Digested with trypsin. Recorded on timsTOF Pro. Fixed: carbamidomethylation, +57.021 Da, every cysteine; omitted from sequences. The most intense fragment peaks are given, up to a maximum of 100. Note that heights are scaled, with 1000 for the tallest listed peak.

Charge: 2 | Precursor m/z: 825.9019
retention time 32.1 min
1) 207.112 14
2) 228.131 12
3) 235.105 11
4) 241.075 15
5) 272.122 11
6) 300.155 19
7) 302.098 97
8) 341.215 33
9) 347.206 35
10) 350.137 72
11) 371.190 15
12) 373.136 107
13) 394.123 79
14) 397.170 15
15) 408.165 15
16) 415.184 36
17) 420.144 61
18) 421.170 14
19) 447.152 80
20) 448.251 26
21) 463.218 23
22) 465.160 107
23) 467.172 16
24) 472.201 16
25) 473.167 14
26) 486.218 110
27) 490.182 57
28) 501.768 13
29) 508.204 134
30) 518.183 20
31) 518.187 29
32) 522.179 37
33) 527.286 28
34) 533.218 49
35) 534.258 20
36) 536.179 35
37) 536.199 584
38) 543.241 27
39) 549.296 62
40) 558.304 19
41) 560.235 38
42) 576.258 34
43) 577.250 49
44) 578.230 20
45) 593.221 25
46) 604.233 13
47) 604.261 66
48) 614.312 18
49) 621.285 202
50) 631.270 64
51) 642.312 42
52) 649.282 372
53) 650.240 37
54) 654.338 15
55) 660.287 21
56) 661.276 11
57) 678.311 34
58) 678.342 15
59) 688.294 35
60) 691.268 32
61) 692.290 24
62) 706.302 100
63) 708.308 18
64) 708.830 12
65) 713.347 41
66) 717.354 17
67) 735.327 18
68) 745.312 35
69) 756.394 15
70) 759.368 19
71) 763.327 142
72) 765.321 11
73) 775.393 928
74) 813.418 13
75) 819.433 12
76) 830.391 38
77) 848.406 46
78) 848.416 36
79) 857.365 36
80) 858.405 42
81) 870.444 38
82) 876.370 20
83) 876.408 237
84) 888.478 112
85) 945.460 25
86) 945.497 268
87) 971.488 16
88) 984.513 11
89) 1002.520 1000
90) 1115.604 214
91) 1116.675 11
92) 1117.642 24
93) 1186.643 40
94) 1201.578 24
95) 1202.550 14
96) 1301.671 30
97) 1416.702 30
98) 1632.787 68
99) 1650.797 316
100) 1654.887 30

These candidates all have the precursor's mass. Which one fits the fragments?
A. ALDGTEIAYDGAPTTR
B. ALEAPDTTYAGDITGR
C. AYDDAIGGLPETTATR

Best fit: C
Matched b and y fragment ions: 2 for A, 0 for B and 22 for C.

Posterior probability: 99%
Fragment ions: 207.11 = a2+ | 235.11 = b2+ | 300.16 = internal DAI | 302.10 = internal DDA | 341.22 = internal IGGL | 347.21 = y3+ | 350.14 = b3+ | 394.12 = internal YDD | 415.18 = internal DDAI | 447.15 = b4-H2O+ | 448.25 = y4+ | 465.16 = b4+ | 501.77 = y10++ | 508.20 = a5+ | 518.19 = b5-H2O+ | 536.20 = b5+ | 549.30 = y5+ | 558.30 = y11++ | 621.29 = a6+ | 631.27 = b6-H2O+ | 649.28 = b6+ | 678.31 = a7+ | 678.34 = y6+ | 688.29 = b7-H2O+ | 706.30 = b7+ | 735.33 = a8+ | 745.31 = b8-H2O+ | 763.33 = b8+ | 775.39 = y7+ | 848.42 = a9+ | 858.41 = b9-H2O+ | 876.41 = b9+ | 888.48 = y8+ | 945.50 = y9+ | 984.51 = y10-H2O+ | 1002.52 = y10+ | 1115.60 = y11+ | 1186.64 = y12+ | 1301.67 = y13+ | 1416.70 = y14+ | 1650.80 = precursor+